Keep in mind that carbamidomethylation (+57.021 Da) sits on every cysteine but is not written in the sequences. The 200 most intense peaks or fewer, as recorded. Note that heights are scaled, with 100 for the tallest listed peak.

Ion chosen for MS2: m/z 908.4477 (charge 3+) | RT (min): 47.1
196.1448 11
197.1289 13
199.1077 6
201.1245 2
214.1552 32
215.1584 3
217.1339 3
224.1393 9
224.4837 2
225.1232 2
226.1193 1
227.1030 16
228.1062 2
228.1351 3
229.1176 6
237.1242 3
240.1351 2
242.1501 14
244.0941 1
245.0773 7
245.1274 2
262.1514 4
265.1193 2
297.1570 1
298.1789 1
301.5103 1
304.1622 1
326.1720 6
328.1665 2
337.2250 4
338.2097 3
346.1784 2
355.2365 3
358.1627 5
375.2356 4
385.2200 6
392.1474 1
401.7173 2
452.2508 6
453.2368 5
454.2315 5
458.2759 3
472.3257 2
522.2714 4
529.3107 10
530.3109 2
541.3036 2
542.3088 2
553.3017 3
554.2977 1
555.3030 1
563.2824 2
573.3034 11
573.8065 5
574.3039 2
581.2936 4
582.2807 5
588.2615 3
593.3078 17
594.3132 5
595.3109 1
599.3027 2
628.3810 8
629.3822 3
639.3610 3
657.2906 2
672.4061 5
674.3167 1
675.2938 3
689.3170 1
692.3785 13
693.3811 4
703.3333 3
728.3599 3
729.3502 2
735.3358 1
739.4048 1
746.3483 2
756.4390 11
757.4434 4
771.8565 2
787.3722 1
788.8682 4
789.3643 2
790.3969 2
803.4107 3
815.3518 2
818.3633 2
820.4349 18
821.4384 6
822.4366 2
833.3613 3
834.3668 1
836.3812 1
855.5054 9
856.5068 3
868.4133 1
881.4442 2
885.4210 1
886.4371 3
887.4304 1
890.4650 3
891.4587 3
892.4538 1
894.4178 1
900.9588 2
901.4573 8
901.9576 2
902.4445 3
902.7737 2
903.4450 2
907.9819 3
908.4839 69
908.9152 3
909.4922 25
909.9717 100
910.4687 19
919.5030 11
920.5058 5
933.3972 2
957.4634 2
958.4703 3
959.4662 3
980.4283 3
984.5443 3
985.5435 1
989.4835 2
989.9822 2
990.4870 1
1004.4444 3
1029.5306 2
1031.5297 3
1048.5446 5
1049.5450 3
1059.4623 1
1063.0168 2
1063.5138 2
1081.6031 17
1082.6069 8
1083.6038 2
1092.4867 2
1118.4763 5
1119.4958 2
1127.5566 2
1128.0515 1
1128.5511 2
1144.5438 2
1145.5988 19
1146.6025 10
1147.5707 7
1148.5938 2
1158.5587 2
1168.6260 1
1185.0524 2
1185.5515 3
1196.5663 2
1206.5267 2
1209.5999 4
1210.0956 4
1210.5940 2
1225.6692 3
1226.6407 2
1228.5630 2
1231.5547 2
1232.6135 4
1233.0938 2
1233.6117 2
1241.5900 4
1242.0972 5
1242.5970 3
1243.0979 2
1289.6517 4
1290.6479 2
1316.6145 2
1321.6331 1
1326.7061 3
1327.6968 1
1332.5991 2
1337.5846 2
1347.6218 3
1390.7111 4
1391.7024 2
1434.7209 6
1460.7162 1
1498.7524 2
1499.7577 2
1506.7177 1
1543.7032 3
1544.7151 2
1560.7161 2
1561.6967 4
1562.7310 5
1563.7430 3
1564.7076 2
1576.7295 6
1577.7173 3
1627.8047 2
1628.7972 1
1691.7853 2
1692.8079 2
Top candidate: QIIDEFGTKEGDTGSPEVQVAM[Oxidation]LSR (0.99)
Theoretical neutral mass: 2722.3120 Da; Intensity explained: 51%; Bonds covered: 18 of 24; Source protein: Small ribosomal subunit protein uS15 (rpsO, A0ABY6ICN3); Residues: 10-34; Species: Streptomyces peucetius; Neutral mass: 2722.321 Da; Residues whose order the peaks leave open: Q1-I2, D4-E5, G7-K9, G11-D12, S24-R25
Fragment annotation: PE-CO internal 199.1077 | LS internal 201.1245 | a2 214.1552 | a2 isotope 215.1584 | b2-H2O 224.1393 | b2-NH3 225.1232 | PE internal 227.1030 | PE internal isotope 228.1062 | VQ internal 228.1351 | ID internal 229.1176 | b2 242.1501 | DE internal 245.0773 | y2-NH3 245.1274 | y2 262.1514 | y5^2 297.1570 | PEV internal 326.1720 | b3-H2O 337.2250 | b3-NH3 338.2097 | b3 355.2365 | IDE internal 358.1627 | y3 375.2356 | DEF internal 392.1474 | y7-H2O^2 401.7173 | b4-H2O 452.2508 | b4-NH3 453.2368 | PEVQ internal 454.2315 | y4-CH4SO 458.2759 | y4 522.2714 | y5-CH4SO 529.3107 | y5-CH4SO isotope 530.3109 | y10-CH4SO^2 541.3036 | PEVQV internal 553.3017 | y10^2 573.3034 | y10^2 isotope 573.8065 | y10^2 2nd isotope 574.3039 | b10^2 581.2936 | b5-NH3 582.2807 | y5 593.3078 | y5 isotope 594.3132 | y5 2nd isotope 595.3109 | b5 599.3027 | y6-CH4SO 628.3810 | y6-CH4SO isotope 629.3822 | y6 692.3785 | y6 isotope 693.3811 | b6-H2O 728.3599 | b6-NH3 729.3502 | b14^2 746.3483 | y7-CH4SO 756.4390 | y7-CH4SO isotope 757.4434 | y7-NH3 803.4107 | y7 820.4349 | y7 isotope 821.4384 | y7 2nd isotope 822.4366 | y8-CH4SO 855.5054 | y8-CH4SO isotope 856.5068 | b8-H2O 886.4371 | precursor-H2O^3 902.4445 | precursor-H2O^3 isotope 902.7737 | y8 919.5030 | y8 isotope 920.5058 | y9-CH4SO 984.5443 | y9-CH4SO isotope 985.5435 | y19^2 989.4835 | y19^2 isotope 989.9822 | y19^2 2nd isotope 990.4870 | y9 1048.5446 | y9 isotope 1049.5450 | y20^2 1063.0168 | y20^2 isotope 1063.5138 | y10-CH4SO 1081.6031 | y10-CH4SO isotope 1082.6069 | y10-CH4SO 2nd isotope 1083.6038 | b10-NH3 1144.5438 | y10 1145.5988 | y10 isotope 1146.6025 | y11-CH4SO 1168.6260 | y22^2 1185.0524 | y22^2 isotope 1185.5515 | y23-CH4SO^2 1209.5999 | y23-CH4SO^2 isotope 1210.0956 | y23-CH4SO^2 2nd isotope 1210.5940 | y23^2 1241.5900 | y23^2 isotope 1242.0972 | y23^2 2nd isotope 1242.5970 | y23^2 3rd isotope 1243.0979 | y12 1289.6517 | y12 isotope 1290.6479 | y13-CH4SO 1326.7061 | y13 1390.7111 | y13 isotope 1391.7024 | y15-CH4SO 1498.7524 | y15-CH4SO isotope 1499.7577 | b15-H2O 1560.7161 | b15-NH3 1561.6967 | y16 1691.7853
Probably co-isolated: QIPFTINADDGVNEER, charge 2, m/z 909.44; its peaks: y2 304.1622 | y6 703.3333 | y7 818.3633 | y8 933.3972 | y10 1118.4763 | y11 1231.5547 | y12 1332.5991 | y14 1576.7295

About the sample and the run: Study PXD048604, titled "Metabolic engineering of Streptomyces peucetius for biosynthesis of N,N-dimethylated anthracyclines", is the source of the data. Material from Streptomyces peucetius subsp. caesius was analysed. Protease for the digest: trypsin. Instrument: Q Exactive HF; fragmentation: HCD.